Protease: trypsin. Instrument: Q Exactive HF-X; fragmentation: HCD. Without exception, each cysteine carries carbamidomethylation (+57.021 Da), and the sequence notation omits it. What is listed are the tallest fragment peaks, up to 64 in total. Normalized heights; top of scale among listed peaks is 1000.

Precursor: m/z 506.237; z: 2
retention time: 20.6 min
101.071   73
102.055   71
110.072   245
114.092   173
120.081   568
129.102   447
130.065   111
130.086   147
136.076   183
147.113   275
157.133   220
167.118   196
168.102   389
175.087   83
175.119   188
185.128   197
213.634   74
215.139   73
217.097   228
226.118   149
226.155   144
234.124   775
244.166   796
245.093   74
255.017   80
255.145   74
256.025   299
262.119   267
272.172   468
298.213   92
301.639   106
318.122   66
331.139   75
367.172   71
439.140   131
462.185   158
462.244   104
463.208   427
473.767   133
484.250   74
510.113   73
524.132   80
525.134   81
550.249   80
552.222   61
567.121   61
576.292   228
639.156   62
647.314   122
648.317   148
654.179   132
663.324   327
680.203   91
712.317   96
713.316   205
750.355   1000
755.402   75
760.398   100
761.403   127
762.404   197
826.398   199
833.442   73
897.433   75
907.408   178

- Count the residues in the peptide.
  It contains 9 residues.

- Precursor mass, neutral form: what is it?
  The expression (m/z − 1.00728) × 2 evaluates to 1010.459 Da.

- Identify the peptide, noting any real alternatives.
  NFSSLGACR (confidence 0.99)

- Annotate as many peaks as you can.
  120.081 [F immonium] | 175.119 [y(1)] | 234.124 [a(2)] | 245.093 [b(2)-NH3] | 262.119 [b(2)] | 318.122 [y(2)-NH3] | 331.139 [b(3)-H2O] | 367.172 [y(7)-NH3 2+] | 463.208 [y(4)] | 576.292 [y(5)] | 663.324 [y(6)] | 750.355 [y(7)] | 897.433 [y(8)]

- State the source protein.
  Phospholipase A2 homolog otoconin-22 (P41485), residues 113 to 121; number of other genes with the same peptide: 3.

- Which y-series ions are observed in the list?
  y1, y4, y5, y6, y7 and y8.